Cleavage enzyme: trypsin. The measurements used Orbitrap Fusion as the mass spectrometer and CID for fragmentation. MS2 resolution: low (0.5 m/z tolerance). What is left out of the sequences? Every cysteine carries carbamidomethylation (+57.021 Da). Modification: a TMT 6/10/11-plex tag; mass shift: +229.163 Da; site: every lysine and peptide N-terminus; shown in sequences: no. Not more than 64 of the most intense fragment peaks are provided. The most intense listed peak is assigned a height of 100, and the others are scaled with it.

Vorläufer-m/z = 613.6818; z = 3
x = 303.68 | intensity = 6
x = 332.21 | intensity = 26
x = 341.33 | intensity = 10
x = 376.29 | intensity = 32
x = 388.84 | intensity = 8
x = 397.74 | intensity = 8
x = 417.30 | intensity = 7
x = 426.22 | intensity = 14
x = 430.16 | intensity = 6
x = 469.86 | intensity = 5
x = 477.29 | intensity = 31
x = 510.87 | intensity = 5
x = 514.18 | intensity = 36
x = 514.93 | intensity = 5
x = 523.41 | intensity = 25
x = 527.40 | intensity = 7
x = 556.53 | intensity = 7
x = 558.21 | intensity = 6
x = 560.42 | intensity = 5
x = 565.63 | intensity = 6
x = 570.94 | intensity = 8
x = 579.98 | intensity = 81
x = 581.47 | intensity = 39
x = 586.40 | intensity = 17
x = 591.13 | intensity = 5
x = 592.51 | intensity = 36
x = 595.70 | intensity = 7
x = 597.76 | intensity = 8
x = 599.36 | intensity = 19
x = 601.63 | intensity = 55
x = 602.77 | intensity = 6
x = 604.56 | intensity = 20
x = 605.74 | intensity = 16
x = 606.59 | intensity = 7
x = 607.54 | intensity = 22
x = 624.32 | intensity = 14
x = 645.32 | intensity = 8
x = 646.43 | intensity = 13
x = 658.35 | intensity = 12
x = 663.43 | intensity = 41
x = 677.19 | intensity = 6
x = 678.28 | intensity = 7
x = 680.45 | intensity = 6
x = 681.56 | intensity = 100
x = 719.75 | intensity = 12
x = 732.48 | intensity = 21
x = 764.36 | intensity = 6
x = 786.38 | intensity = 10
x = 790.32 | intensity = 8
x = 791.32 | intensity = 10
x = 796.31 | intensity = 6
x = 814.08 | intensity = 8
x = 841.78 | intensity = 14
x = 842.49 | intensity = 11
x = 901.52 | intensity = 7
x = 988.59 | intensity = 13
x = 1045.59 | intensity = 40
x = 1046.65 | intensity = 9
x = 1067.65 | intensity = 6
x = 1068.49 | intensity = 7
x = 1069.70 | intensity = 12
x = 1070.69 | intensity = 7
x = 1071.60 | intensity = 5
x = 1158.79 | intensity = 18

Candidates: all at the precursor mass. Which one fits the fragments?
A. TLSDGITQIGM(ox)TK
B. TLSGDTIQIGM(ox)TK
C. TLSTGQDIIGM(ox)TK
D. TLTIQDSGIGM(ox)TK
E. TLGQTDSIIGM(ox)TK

D fits best. Matched b and y ions: 10 for A, 8 for B, 9 for C, 16 for D and 9 for E.

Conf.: 0.99
Peak annotations: 376.29 [y1], 477.29 [y2], 624.32 [y3], 341.33 [y4 2+], 397.74 [y5 2+], 469.86 [y7 2+], 658.35 [b4], 786.38 [b5], 901.52 [b6], 988.59 [b7], 1045.59 [b8], 523.41 [b8 2+], 1158.79 [b9], 579.98 [b9 2+], 732.48 [b12 2+], 663.43 [y4-H2O], 417.30 [y6-H2O 2+], 514.18 [b8-H2O 2+], 570.94 [b9-H2O 2+], 599.36 [b10-H2O 2+], 426.22 [y6 2+ or b2-H2O], 681.56 [y4 or b11 2+], 1046.65 [b8 iso1]